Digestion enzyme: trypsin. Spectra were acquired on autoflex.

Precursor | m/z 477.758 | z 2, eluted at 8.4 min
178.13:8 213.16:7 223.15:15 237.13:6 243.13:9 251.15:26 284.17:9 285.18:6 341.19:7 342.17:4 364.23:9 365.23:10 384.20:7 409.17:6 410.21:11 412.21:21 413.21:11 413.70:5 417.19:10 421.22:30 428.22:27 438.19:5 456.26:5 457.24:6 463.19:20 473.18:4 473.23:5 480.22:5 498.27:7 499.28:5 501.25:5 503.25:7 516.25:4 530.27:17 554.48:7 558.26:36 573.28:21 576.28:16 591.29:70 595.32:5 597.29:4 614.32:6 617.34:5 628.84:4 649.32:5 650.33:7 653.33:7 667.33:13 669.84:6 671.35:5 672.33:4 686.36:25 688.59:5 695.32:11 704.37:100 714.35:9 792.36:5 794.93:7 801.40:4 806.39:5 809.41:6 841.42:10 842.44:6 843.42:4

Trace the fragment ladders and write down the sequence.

Precursor m/z = 477.758, charge = 2+, neutral mass = 953.501 Da.

Beginning at water plus a proton (19.018), read the y ions from the C-terminus:
y2 284.17: +265.15 = maybe H + K; order not shown
y3 341.19: +57.02 = G
y4 428.22: +87.03 = S
y5 591.29: +163.07 = Y
y6 704.37: +113.08 = L/I
y7 841.42: +137.05 = H
The last y ion falls 113.09 short of MH+, which corresponds to L/I

The b ladder begins at 1.007 (a proton) and is read from the N-terminus:
b2 251.15: +250.14 = maybe H + L/I; order not shown
b3 364.23: +113.08 = L/I
b5 614.32: +250.09 = maybe S + Y; order not shown
b6 671.35: +57.03 = G
Step from the final b ion to the whole peptide (MH+ - H2O): 265.15 = maybe H + K; order not shown

Sequence with mass gaps: LHLYSG[265.15 Da]. I and L are not distinguished.

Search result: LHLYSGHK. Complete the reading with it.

265.15 Da is HK, whose residues add up to 265.154.
The whole peptide comes to 953.508 Da, against 953.501 measured.

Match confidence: firm, 99%
Annotation: 704.37 [y6] | 591.29 [y5] | 421.22 [y7²⁺] | 428.22 [y4] | 251.15 [b2] | 686.36 [y6-H2O] | 573.28 [y5-H2O] | 412.21 [y7-H2O²⁺] | 223.15 [a2] | 410.21 [y4-H2O] | 841.42 [y7] | 364.23 [b3] | 284.17 [y2] | 341.19 [y3] | 653.33 [b6-H2O] | 614.32 [b5] | 671.35 [b6]